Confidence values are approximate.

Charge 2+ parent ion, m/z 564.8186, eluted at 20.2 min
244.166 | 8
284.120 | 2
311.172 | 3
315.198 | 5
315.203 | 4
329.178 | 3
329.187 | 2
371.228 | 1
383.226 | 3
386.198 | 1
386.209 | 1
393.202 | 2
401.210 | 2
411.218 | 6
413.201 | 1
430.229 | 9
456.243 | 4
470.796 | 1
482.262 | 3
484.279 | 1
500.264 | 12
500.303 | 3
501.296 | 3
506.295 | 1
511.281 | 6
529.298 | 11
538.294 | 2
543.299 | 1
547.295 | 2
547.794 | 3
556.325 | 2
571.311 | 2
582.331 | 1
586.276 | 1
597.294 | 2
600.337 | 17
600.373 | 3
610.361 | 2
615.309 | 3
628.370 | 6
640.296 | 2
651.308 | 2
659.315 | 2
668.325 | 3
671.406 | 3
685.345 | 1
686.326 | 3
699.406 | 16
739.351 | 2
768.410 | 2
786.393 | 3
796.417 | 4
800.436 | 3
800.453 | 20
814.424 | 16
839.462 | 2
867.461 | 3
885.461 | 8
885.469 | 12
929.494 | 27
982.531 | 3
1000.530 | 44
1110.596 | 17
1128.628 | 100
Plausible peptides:
  KAETVVADAPK | 99%
Modifications: none
Formula: C49H85N13O17
Calculated monoisotopic mass: 1127.6186 Da
Bond coverage: 10 of 10
Species: Chryseobacterium nematophagum
Measured neutral mass: 1127.623 Da
Order taken from the database: none
Annotation: 244.166 is y2; 311.172 is b3-H2O; 315.203 is y3; 329.178 is b3; 371.228 is int TVVA; 413.201 is b4-NH3; 430.229 is b4; 456.243 is y9-H2O++; 511.281 is b5-H2O; 529.298 is b5; 582.331 is y6-H2O; 600.337 is y6; 600.373 is a6; 610.361 is b6-H2O; 628.370 is b6; 671.406 is a7; 699.406 is b7; 796.417 is b8-H2O; 800.453 is y8; 814.424 is b8; 867.461 is b9-H2O; 885.469 is b9; 929.494 is y9; 982.531 is b10; 1000.530 is y10; 1128.628 is prec

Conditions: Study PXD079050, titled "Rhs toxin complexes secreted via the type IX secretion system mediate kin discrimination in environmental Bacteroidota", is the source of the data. Organism(s): Chryseobacterium nematophagum. Protease for the digest: trypsin. What were the spectra measured on? timsTOF HT.